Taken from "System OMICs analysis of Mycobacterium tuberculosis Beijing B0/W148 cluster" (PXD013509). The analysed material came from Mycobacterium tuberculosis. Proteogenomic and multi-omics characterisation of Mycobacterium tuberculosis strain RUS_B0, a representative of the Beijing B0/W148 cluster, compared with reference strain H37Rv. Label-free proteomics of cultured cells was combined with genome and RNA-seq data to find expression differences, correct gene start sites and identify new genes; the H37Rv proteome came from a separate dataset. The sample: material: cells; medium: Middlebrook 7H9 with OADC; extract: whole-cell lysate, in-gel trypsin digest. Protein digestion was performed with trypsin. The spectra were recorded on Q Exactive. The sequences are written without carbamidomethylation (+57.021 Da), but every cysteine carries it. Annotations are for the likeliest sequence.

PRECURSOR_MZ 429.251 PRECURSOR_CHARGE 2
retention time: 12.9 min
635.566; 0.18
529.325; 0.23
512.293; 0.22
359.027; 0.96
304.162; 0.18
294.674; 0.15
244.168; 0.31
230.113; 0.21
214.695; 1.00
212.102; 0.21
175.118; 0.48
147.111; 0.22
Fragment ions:
175.118  y1
529.325  y4
230.113  b3
512.293  y4-NH3
212.102  b3-H2O
Shortlist: {"GATVPTRR": "90%"}
Formula: C35H64N14O11; Theoretical neutral mass: 856.4879 Da; Intensity explained: 31%; Residues the ladder does not order: G1-T3, P5-R7